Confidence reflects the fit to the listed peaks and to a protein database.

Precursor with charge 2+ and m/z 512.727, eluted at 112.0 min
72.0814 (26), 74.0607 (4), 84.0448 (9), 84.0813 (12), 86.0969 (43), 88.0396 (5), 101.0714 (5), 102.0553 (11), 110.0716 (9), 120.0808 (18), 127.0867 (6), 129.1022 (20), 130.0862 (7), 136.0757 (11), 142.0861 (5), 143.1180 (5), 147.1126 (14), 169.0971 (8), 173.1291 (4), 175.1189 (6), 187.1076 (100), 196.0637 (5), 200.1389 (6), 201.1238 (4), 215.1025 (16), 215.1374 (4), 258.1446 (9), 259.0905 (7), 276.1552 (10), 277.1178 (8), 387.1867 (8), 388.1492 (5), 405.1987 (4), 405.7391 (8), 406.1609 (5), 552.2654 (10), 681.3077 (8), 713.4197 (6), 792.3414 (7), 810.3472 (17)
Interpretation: DVEEFEEK (very high, 99%)
PTMs: none | Formula: C44H65N9O19 | Intensity explained: 71% | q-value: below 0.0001 | Source protein: Ras GTPase-activating protein-binding protein 2 isoform X1 (g3bp2a, A0AC58J3I1) | Taxon: Danio rerio
Matched peaks:
72.0814 26 imm V
74.0607 4 unknown
84.0448 9 imm E-H2O
84.0813 12 imm K-NH3
86.0969 43 unknown
88.0396 5 a1
101.0714 5 unknown
102.0553 11 imm E
110.0716 9 unknown
120.0808 18 imm F
127.0867 6 unknown
129.1022 20 y1-H2O
130.0862 7 y1-NH3
136.0757 11 unknown
142.0861 5 unknown
143.1180 5 unknown
147.1126 14 y1
169.0971 8 unknown
173.1291 4 unknown
175.1189 6 unknown
187.1076 100 a2
196.0637 5 unknown
200.1389 6 unknown
201.1238 4 unknown
215.1025 16 b2
215.1374 4 unknown
258.1446 9 y2-H2O
259.0905 7 int. EE
276.1552 10 y2
277.1178 8 int. EF
387.1867 8 y3-H2O
388.1492 5 int. EEF-H2O
405.1987 4 y3
405.7391 8 unknown
406.1609 5 int. EEF
552.2654 10 y4
681.3077 8 y5
713.4197 6 unknown
792.3414 7 y6-H2O
810.3472 17 y6

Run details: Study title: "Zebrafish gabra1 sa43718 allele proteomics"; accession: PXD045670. The biological material was derived from Danio rerio. Sample details: material: whole brain homogenate. Protease: trypsin. The instrument was Q Exactive.